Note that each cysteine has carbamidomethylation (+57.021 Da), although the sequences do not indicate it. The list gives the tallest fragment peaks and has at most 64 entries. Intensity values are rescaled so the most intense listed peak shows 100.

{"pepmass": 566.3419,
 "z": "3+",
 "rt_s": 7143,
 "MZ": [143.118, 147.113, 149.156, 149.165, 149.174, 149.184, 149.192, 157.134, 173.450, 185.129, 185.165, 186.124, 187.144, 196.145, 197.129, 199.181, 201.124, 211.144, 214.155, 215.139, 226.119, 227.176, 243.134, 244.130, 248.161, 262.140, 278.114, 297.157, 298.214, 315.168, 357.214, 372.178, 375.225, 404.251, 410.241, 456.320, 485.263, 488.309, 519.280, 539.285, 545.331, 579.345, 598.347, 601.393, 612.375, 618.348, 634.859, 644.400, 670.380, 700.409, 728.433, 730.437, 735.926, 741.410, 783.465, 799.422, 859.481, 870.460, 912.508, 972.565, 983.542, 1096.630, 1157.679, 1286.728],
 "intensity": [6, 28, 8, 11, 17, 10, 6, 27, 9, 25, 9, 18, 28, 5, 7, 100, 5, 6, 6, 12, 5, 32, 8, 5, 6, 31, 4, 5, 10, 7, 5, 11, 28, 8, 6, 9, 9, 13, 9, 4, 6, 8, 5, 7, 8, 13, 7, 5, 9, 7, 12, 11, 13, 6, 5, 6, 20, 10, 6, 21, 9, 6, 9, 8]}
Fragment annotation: 147.113 y1; 157.134 int IA-CO; 185.129 int IA; 186.124 int GK; 199.181 a2; 215.139 int LE-CO; 227.176 b2; 243.134 int LE; 244.130 y2-H2O; 262.140 y2; 297.157 int EGK-H2O; 298.214 b3; 315.168 int EGK; 357.214 y3-H2O; 372.178 int IEE; 375.225 y3; 485.263 int IEEI; 488.309 y4; 579.345 y10(2+); 601.393 y5; 634.859 y11-H2O(2+); 700.409 y12(2+); 730.437 y6; 735.926 y13(2+); 783.465 y14-H2O(2+); 859.481 y7; 972.565 y8; 1096.630 b10; 1157.679 y10; 1286.728 y11
Hits:
1. LIALEGKIEEIILDK: 99%
Modified residues: none | Theoretical neutral mass: 1696.0022 Da | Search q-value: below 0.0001 | Neutral mass: 1696.004 Da | Order not shown by the fragments: G6-K7

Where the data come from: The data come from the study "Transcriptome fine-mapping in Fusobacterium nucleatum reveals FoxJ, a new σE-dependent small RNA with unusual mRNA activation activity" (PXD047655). The analysed material came from Fusobacterium nucleatum subsp. nucleatum ATCC 23726. Experimental condition: strain: ATCC 23726; material: cells; genome: NZ_CP028109.1. Protein digestion was performed with trypsin. For these measurements the instrument was Orbitrap Fusion and fragmentation was done by HCD.